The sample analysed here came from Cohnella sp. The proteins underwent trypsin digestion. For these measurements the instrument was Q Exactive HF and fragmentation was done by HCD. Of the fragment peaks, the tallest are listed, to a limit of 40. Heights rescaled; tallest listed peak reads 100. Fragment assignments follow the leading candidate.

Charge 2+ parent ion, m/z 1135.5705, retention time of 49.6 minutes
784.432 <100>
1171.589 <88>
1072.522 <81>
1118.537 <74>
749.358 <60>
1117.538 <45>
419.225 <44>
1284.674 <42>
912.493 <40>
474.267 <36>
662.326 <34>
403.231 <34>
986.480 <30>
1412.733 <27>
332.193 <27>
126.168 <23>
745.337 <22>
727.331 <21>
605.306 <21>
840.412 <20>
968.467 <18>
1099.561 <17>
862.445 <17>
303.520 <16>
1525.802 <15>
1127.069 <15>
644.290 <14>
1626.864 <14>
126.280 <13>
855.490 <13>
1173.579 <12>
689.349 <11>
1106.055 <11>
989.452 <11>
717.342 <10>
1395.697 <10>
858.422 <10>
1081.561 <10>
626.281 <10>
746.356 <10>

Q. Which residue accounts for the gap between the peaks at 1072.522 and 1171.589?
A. The separation is 99.067, consistent with valine (V) at residue mass 99.068.

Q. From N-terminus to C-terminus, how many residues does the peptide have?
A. A total of 23 residues.

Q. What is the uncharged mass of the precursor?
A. Mass (neutral) 2269.126 Da, computed as (m/z − 1.00728) × 2.

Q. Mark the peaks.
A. {"332.193": "y3+ +GQK", "403.231": "y4+ +A", "474.267": "y5+ +A", "784.432": "y8+ +PNV", "912.493": "y10+ +GA", "1072.522": "y11+ +C[+57.0215]", "1171.589": "y12+ +V", "1284.674": "y13+ +I", "1412.733": "y14+ +Q", "1626.864": "y16+ +TL", "644.290": "b7+", "745.337": "b8+ +T", "858.422": "b9+ +L", "986.480": "b10+ +Q", "1099.561": "b11+ +I", "1395.697": "y14-NH3+", "626.281": "b7-H2O+", "727.331": "b8-H2O+", "840.412": "b9-H2O+", "968.467": "b10-H2O+", "1081.561": "b11-H2O+", "717.342": "a8+", "1127.069": "precursor-NH3++"}

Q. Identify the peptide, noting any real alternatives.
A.
#1 IDAGTGETLQIVC[+57.0215]GAPNVAAGQK	good, 90%

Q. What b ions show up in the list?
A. b7, b8, b9, b10 and b11.

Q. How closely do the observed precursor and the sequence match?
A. Calculation gives m/z 1135.5759, hence an error of -4.8 ppm.

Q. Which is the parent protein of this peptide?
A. Phenylalanine--tRNA ligase beta subunit (pheT, A0ABT6TCS7, Cohnella hashimotonis), residues 68 to 90.

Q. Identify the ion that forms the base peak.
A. The peak at m/z 784.432 is y8+: the last 8 residues (PNVAAGQK), charge 1+.